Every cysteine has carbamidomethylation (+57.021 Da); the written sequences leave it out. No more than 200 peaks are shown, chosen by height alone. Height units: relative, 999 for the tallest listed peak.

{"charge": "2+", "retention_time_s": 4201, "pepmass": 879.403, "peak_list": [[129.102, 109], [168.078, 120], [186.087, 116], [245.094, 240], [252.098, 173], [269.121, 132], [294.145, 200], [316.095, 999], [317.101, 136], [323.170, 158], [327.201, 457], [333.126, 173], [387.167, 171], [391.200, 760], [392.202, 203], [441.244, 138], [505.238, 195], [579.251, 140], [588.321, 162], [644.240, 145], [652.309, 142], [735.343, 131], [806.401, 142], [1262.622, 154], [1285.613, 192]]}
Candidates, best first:
1. QGM(+15.99)VNDLNAFFNPM(+15.99)K	good
PTMs: oxidation on M3 and oxidation on M14; Molecular formula: C76H116N20O24S2; Monoisotopic mass: 1756.7913 Da; Explained intensity: 75%; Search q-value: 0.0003; Measured neutral mass: 1756.791 Da; Residues the ladder does not order: Q1-G2, V4-F10, M14-K15
Fragment annotation: y(1)-H2O = 129.102 | b(2)-H2O = 168.078 | b(2) = 186.087 | internal PM(+15.99) = 245.094 | b(3)-CH4SO = 269.121 | y(2) = 294.145 | b(3)-NH3 = 316.095 | b(3)-NH3 isotope = 317.101 | y(3)-CH4SO = 327.201 | b(3) = 333.126 | y(3) = 391.200 | y(3) isotope = 392.202 | y(4)-CH4SO = 441.244 | y(4) = 505.238 | b(6)-NH3 = 644.240 | y(5) = 652.309

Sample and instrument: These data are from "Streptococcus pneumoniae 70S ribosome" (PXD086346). Species of origin: Streptococcus pneumoniae TIGR4. The study checks for ribosomal protein bL27 and its N-terminal processing in purified 70S ribosomes of Streptococcus pneumoniae. Ribosomes from wild-type TIGR4 are compared with those from a TIGR4 mutant lacking the Prp protease, one run each. Experimental condition: strain: TIGR4; material: purified 70S ribosome; genotype: wild type; extract: in-gel trypsin digest, three gel slices. Digested with trypsin. For these measurements the instrument was Q Exactive HF.